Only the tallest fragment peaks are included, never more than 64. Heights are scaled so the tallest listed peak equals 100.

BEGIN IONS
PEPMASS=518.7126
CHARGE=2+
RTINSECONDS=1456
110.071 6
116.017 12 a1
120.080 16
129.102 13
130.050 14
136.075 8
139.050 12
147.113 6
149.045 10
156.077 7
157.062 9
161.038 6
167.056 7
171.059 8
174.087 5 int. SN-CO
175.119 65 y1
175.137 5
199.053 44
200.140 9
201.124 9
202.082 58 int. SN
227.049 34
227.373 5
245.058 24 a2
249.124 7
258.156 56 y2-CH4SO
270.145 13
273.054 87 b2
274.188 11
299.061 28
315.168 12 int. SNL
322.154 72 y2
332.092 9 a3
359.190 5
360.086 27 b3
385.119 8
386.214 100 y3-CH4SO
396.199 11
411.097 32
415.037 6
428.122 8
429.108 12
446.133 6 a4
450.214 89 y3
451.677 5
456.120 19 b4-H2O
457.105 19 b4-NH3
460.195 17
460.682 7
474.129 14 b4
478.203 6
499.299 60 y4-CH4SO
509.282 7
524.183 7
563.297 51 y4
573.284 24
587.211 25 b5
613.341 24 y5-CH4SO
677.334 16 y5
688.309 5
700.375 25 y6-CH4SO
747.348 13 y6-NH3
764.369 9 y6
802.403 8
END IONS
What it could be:
  C(pyrocam)ESNLQM(ox)R: 0.75
  other: 0.25

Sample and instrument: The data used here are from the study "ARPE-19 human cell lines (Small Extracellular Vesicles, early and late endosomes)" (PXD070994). The sample originates from Homo sapiens. Fractions in SDS/DTT were cleaned with 8 M urea on filter columns, reduced and alkylated, then trypsin-digested overnight. Nano-LC on in-house C18 columns with a 113 min gradient, positive-mode top-15 DDA HCD on an Orbitrap; label-free. Conditions of this sample: strain: ARPE-19; material: late endosomes; genotype: wild type. Proteolytic enzyme: trypsin. The instrument was Q Exactive HF.